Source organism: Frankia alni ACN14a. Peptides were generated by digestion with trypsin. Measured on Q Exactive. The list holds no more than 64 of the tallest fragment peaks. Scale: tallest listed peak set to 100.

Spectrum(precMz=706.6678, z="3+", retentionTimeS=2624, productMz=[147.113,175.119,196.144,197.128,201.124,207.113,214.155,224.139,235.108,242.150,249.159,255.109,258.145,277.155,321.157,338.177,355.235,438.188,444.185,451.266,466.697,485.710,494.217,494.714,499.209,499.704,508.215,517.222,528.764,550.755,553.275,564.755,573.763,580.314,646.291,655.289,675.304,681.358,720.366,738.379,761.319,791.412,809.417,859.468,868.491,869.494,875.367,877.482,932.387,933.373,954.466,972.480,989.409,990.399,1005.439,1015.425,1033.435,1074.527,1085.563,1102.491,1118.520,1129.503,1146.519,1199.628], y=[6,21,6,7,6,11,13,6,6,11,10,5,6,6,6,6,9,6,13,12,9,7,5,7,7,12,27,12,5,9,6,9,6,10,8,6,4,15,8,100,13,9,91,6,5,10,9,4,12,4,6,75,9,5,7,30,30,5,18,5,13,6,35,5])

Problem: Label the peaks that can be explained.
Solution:
175.119 y1
451.266 y3
580.314 y4
681.358 y5
738.379 y6
809.417 y7
972.480 y8
1085.563 y9
444.185 b4
761.319 b7
875.367 b8
438.188 b8^2
932.387 b9
466.697 b9^2
1033.435 b10
517.222 b10^2
1146.519 b11
573.763 b11^2
655.289 b12^2
321.157 y2-NH3
720.366 y6-H2O
791.412 y7-H2O
954.466 y8-H2O
1015.425 b10-H2O
508.215 b10-H2O^2
1129.503 b11-NH3
564.755 b11-H2O^2
646.291 b12-H2O^2
1005.439 a10
1118.520 a11
207.113 int(YA-CO)
235.108 int(YA)
249.159 int(LY-CO)
277.155 int(LY)

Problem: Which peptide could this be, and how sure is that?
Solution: N(deam)GDRPGYNGTLYAGTEIYR
Reliability: very likely

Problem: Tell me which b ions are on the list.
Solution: b4, b7, b8, b9, b10, b11 and b12.

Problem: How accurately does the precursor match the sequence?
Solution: That is an error of +0.1 ppm, since the calculated m/z is 706.6677.